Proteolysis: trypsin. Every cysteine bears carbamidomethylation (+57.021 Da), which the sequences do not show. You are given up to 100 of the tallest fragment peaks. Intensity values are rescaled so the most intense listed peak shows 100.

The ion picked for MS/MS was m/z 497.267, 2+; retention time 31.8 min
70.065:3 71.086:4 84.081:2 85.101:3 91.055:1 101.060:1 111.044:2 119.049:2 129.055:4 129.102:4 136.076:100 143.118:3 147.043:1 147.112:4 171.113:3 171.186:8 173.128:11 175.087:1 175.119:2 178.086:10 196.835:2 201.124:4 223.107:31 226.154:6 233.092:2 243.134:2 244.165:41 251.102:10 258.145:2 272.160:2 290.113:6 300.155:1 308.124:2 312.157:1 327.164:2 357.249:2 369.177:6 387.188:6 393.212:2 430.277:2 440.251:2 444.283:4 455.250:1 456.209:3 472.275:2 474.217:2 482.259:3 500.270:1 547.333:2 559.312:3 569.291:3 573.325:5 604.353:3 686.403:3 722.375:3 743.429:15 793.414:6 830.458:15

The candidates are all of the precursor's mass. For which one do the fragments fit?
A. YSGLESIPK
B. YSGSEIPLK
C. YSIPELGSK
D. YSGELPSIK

A.

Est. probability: 99%
Annotated peaks:
136.08 → immonium Y
244.17 → y2
223.11 → a2
743.43 → y7
830.46 → y8
173.13 → internal SI-CO
251.10 → b2
226.15 → y2-H2O
290.11 → b3-H2O
387.19 → internal SGLE
573.33 → y5
147.11 → y1
201.12 → internal SI
444.28 → y4
129.10 → y1-H2O
171.11 → internal GL
143.12 → internal GL-CO
70.07 → immonium P
686.40 → y6
308.12 → b3
84.08 → immonium K-NH3
258.15 → internal SGL
233.09 → b2-H2O
243.13 → internal LE
357.25 → y3
300.16 → internal GLE